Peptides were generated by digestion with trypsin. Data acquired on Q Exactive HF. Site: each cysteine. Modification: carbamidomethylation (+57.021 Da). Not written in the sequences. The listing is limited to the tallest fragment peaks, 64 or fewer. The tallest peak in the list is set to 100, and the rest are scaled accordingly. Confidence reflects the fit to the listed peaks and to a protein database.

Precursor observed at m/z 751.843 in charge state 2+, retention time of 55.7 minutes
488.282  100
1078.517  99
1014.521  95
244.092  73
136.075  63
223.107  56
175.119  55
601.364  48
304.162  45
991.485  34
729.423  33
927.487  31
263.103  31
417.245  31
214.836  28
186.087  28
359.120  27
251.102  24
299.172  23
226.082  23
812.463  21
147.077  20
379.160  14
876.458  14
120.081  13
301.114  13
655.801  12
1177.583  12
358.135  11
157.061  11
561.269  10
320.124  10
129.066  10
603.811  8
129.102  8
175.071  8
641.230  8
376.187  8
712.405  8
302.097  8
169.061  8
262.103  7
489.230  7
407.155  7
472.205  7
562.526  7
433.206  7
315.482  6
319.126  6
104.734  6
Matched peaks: y1 +R 175.119; y2 +E 304.162; y3 +I 417.245; y4 +A 488.282; y5 +I 601.364; y6 +Q 729.423; y7 +M(+15.99) 876.458; y8 +D 991.485; y9 +S 1078.517; b2 +SS 175.071; b3 +S 262.103; y7-CH4SO 812.463; y8-CH4SO 927.487; y9-CH4SO 1014.521; y10-CH4SO 1177.583; y11-H2O++ 655.801; b2-H2O 157.061; b3-H2O 244.092; b4-H2O 407.155; a2 147.077; internal SY-CO 223.107; internal SY 251.102; immonium Y 136.075
Sequence: SSSYSDM(+15.99)QIAIER - secure
Share of listed intensity explained: 72% | Observed mass: 1501.671 Da